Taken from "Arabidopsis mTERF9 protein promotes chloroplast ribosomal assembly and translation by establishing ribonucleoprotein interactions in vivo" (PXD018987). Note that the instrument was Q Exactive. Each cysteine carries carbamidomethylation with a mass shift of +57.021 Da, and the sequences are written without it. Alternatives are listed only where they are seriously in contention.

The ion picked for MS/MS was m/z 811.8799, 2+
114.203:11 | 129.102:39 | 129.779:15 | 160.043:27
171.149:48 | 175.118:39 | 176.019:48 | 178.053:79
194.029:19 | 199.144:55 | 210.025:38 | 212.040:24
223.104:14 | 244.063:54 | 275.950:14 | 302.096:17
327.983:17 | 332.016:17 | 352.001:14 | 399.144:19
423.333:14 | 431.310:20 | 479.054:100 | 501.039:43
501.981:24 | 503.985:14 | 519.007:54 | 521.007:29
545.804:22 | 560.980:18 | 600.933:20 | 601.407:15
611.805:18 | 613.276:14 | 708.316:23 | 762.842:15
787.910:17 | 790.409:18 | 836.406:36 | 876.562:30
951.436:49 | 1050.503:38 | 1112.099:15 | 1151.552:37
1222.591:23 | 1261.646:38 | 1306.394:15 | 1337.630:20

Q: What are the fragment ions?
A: 129.102 = a2, 175.118 = y1, 302.096 = int GED, 611.805 = y10 2+, 708.316 = y5, 836.406 = y6, 951.436 = y7, 1050.503 = y8, 1151.552 = y9, 1222.591 = y10

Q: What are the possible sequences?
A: VGEDATVDKMCLER
Certainty: 99%

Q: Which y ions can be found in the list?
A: y1, y5, y6, y7, y8, y9 and y10.